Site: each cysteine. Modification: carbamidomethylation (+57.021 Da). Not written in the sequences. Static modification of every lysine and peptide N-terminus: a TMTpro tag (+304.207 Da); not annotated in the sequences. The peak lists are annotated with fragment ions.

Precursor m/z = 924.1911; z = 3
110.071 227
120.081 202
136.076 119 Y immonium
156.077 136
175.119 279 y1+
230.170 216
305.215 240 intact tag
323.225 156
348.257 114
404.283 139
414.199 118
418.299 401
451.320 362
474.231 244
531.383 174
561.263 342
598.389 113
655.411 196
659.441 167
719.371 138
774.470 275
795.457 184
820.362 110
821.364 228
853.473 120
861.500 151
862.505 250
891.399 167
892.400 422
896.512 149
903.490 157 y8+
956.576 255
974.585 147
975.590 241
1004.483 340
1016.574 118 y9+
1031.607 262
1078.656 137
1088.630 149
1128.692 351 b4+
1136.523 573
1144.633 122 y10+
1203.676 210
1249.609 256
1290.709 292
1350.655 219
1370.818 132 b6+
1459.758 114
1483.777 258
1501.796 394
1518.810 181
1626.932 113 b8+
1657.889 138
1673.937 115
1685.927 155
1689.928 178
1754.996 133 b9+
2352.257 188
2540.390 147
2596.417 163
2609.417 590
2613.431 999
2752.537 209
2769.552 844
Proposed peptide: KLYDIEQQQITNALESIR
Match confidence: fairly high, 90%
Mods: only the fixed ones
Molecular formula: C110[13C]14H206N28[15N]4O38
Precursor error: -0.3 ppm
Matched intensity: 12%
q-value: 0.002
From protein: Lambda-crystallin homolog (Cryl1, Q811X6)
Organism: Rattus norvegicus
Precursor neutral mass: 2769.551 Da
Specificity: one end was not made by the enzyme

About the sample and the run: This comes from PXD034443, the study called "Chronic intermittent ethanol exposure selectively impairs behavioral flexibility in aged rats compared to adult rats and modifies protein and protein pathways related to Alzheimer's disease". Material from Rattus norvegicus was analysed. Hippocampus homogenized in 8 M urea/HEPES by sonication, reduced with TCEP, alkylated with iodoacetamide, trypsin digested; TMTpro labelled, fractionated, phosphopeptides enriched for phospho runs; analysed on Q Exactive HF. Experimental condition: material: hippocampus; time: young adult (8 weeks old at start); tmt mix: ethanol gavage and water gavage rats; fraction: 7. The protease used was trypsin. Acquisition instrument: Q Exactive HF.